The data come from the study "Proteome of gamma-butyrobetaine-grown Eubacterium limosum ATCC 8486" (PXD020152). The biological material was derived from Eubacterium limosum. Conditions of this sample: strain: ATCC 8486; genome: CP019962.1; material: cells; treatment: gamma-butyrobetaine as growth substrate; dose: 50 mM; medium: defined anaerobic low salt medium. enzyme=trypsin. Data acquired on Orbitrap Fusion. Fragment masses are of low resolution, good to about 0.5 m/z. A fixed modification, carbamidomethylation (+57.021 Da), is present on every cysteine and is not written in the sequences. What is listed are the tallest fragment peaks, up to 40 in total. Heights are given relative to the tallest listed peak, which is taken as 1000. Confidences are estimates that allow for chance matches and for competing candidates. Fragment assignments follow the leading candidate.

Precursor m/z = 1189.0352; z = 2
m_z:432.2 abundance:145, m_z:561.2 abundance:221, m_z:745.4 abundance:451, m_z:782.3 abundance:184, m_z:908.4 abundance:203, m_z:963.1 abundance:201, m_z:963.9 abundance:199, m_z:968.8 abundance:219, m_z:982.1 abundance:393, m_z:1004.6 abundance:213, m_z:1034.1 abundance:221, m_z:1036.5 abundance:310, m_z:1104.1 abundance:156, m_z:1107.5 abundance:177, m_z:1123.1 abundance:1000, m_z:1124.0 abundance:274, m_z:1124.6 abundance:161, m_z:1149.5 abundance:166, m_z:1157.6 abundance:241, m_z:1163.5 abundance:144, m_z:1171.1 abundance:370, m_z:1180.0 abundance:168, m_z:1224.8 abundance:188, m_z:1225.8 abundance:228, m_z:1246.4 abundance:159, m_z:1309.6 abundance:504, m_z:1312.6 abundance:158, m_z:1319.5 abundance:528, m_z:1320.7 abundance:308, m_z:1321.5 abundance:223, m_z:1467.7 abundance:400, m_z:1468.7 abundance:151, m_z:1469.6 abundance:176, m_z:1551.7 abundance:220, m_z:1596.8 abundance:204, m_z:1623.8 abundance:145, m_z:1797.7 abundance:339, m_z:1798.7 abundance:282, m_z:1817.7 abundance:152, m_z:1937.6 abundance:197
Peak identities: 432.2 = y4 | 561.2 = y5 +E | 745.4 = y7 +AI | 908.4 = y8 +Y | 1036.5 = y9 +Q | 1107.5 = y10 +A | 1309.6 = y12 +SD | 1467.7 = y14 +GT | 1797.7 = y17 +SDQ | 782.3 = b7 | 1469.6 = b14 | 1180.0 = precursor-H2O 2+ | 1468.7 = y14 13C | 1798.7 = y17 13C
Best hit: APYFTSDQGTSDAQYAIEAADR
Estimated confidence: 90%
PTMs: none
Calculated monoisotopic mass: 2376.0506 Da
Precursor mass error: +2.2 ppm
Share of listed intensity explained: 36%
Bonds covered: 10 of 21
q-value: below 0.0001
Precursor neutral mass: 2376.056 Da